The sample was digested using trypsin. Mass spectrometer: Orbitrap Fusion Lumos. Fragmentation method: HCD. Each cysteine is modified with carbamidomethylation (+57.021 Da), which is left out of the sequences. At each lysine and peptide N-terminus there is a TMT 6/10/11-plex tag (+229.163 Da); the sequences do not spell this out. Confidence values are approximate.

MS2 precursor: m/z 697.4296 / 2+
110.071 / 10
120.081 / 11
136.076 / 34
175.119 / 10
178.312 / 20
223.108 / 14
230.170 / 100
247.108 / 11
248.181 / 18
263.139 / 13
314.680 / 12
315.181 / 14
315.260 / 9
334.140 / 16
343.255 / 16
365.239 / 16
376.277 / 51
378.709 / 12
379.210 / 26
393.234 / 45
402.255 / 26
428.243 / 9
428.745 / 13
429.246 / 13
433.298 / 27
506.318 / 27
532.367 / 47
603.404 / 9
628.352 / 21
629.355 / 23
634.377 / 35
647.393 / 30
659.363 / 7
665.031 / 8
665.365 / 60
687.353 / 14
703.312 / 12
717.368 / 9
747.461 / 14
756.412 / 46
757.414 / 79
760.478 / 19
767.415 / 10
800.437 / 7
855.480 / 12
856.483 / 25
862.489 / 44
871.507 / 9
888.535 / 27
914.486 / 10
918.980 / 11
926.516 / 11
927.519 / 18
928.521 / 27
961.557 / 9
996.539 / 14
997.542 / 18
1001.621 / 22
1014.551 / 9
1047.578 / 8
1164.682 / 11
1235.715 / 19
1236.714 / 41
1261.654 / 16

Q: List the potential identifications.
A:
#1 YIQIDVGK	99%

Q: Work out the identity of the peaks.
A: intact tag at 230.170; y1 at 376.277; y3 at 532.367; b1 at 393.234; b5 at 862.489; b3 at 634.377; Y immonium at 136.076; y4 at 647.393; b2 at 506.318; y2 at 433.298; y6 at 888.535; y7 at 1001.621; y5 at 760.478; a1 at 365.239; b4 at 747.461; b6 at 961.557; y6-NH3 at 871.507

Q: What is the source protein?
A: At1g30300 (At1g30300, Q6NNG9), residues 83 to 90 (not unique: other genes encoding it, 3).